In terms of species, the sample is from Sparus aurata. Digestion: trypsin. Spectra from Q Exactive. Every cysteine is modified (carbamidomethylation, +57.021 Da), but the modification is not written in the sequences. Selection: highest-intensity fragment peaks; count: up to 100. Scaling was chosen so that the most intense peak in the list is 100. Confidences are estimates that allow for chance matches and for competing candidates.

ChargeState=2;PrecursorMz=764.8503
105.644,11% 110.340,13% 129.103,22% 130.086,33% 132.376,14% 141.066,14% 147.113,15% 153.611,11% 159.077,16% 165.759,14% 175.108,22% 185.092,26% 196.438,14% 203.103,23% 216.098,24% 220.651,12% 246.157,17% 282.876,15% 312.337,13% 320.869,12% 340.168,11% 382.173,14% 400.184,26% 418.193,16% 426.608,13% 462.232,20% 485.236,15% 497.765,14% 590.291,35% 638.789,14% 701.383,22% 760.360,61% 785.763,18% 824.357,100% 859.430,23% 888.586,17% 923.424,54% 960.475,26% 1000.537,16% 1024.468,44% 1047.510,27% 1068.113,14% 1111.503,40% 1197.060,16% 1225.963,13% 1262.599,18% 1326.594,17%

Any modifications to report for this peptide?
Yes, it has oxidation on M10.

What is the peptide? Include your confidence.
TTSGASTVSM[+15.9949]GASEAR
Estimated probability: 99%

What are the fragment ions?
ion	m/z
internal AS-H2O	141.066
internal AS	159.077
a2	175.108
b2-H2O	185.092
b2	203.103
internal SGA	216.098
y2	246.157
b5-H2O	400.184
b5	418.193
y4	462.232
y6	590.291
y8-CH4SO	760.360
y8	824.357
y9-CH4SO	859.430
y9	923.424
y10-CH4SO	960.475
y10	1024.468
y11-CH4SO	1047.510
y11	1111.503
y14-CH4SO	1262.599
y14	1326.594

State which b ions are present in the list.
b2 and b5.

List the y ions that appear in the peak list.
y2, y4, y6, y8, y9, y10, y11 and y14.

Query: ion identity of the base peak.
m/z 824.357 corresponds to y8, i.e. the last 8 residues (SMGASEAR), charge 1+.

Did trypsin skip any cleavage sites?
There are none.